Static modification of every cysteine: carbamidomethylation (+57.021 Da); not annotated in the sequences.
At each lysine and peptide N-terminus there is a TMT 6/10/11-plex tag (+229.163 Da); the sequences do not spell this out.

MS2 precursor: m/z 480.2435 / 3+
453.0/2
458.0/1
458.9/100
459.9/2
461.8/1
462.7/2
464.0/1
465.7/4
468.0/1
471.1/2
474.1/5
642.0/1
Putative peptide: unidentified
Precursor neutral mass: 1437.709 Da

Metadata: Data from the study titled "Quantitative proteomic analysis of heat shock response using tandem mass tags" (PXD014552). The sample analysed here came from Saccharomyces cerevisiae. Reduction (TCEP), alkylation (iodoacetamide), chloroform-methanol cleanup, trypsin digestion, Sep-Pak desalting, TMT 2-plex labelling, basic-pH C18 fractionation into super-fractions, nano-LC C18 on Orbitrap Fusion/Lumos with CID MS2 ion trap and SPS-HCD MS3 (multinotch). Sample details: run type: fraction series; method: TMT 2-plex, multinotch SPS-MS3, Orbitrap Fusion; fraction: fraction 5. The fragment scans are low resolution (about ±0.5 m/z).